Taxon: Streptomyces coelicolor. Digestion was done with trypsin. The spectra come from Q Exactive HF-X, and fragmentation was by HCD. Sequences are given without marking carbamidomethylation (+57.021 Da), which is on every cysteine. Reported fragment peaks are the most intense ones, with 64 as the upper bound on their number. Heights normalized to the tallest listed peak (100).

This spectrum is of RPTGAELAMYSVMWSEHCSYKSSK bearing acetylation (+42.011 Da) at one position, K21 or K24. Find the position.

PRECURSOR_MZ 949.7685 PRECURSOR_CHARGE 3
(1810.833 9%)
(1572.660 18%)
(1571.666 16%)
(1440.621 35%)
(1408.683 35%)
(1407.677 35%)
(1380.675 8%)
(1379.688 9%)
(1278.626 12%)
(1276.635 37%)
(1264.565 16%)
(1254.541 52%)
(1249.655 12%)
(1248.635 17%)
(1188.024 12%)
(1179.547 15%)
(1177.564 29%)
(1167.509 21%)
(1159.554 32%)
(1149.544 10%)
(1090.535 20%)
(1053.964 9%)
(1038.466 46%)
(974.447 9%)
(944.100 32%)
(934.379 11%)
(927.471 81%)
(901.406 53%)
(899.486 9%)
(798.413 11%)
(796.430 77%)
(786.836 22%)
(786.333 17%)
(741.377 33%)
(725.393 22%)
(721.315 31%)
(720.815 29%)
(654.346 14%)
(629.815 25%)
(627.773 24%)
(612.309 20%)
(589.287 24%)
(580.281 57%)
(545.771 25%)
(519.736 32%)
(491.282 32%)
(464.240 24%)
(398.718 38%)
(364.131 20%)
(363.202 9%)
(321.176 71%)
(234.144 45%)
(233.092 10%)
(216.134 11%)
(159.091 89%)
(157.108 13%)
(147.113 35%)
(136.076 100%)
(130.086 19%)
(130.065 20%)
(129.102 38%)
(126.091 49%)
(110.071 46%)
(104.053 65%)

The site turns out to be K21: RPTGAELAMYSVMWSEHCSYK(+42.01)SSK. A modification at K21 accounts for y1 at 147.113, y2 at 234.144 and y3 at 321.176, whereas one at K24 does not.

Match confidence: very strong, 99%
Peak labels:
Imm-M	104.053
Imm-H	110.071
Imm-K(ac)-NH3	126.091
y1-H2O	129.102
y1-NH3	130.086
Imm-Y	136.076
y1	147.113
Imm-W	159.091
y2-H2O	216.134
y2	234.144
y3	321.176
b7++	363.202
b8++	398.718
b9++	464.240
y4	491.282
y8++	519.736
b10++	545.771
b11-H2O++	580.281
b11++	589.287
b6	612.309
y10++	627.773
b12-H2O++	629.815
y5	654.346
y11++	720.815
y11++ isotope	721.315
b7	725.393
y6	741.377
y12++	786.333
y12++ isotope	786.836
b8	796.430
y7	901.406
b9	927.471
p-NH3+++	944.100
y8	1038.466
b18++	1053.964
b10	1090.535
b11-H2O	1159.554
y9	1167.509
b11	1177.564
a12	1248.635
y10	1254.541
b12	1276.635
a13	1379.688
b13	1407.677
b13 isotope	1408.683
y11	1440.621
y12	1571.666
y12 isotope	1572.660